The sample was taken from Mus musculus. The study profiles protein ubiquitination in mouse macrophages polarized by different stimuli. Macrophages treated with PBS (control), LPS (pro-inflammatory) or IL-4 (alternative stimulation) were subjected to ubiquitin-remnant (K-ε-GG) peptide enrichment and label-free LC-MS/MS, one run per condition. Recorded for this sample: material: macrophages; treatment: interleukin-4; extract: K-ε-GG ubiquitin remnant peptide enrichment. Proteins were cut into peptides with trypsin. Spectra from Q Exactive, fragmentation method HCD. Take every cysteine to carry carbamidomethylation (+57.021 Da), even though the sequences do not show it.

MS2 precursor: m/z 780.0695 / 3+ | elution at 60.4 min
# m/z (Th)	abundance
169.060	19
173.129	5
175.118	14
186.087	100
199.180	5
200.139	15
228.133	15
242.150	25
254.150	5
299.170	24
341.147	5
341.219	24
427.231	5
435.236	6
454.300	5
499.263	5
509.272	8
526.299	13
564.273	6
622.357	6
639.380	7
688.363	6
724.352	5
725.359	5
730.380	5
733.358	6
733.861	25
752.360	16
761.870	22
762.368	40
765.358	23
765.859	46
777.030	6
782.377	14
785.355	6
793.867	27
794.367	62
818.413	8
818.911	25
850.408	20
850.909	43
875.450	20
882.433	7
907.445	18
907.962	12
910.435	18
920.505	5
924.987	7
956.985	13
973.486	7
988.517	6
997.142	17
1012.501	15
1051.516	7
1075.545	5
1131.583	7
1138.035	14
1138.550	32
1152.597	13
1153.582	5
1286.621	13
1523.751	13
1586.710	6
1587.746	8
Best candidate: GQIQVILGPM(ox)FSGK(gg)STELM(ox)R
Confidence in the match: 99%
Theoretical neutral mass: 2337.1821 Da
Precursor mass error: +2.0 ppm
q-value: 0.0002
Protein: Thymidine kinase, cytosolic (Tk1, P04184)
Taxon: Mus musculus
Observed mass: 2337.187 Da
Stretches of unproven order: G1-Q2, P9-F11, G13-K14, S15-E17, L18-M19
Fragment ions:
- b2-17, 169.060
- y1, 175.118
- b2, 186.087
- b3, 299.170
- internal-IQV, 341.219
- b4, 427.231
- y3, 435.236
- internal-IQVI, 454.300
- b5-17, 509.272
- b5, 526.299
- b6-17, 622.357
- b6, 639.380
- y6-64, 688.363
- y12-64^2, 733.358
- y6, 752.360
- y13-64^2, 761.870
- y13-64^2+i, 762.368
- y12^2, 765.358
- y13-17^2, 785.355
- y13^2, 793.867
- y14-64^2, 818.413
- y14^2, 850.408
- y8, 1051.516
- y9, 1138.550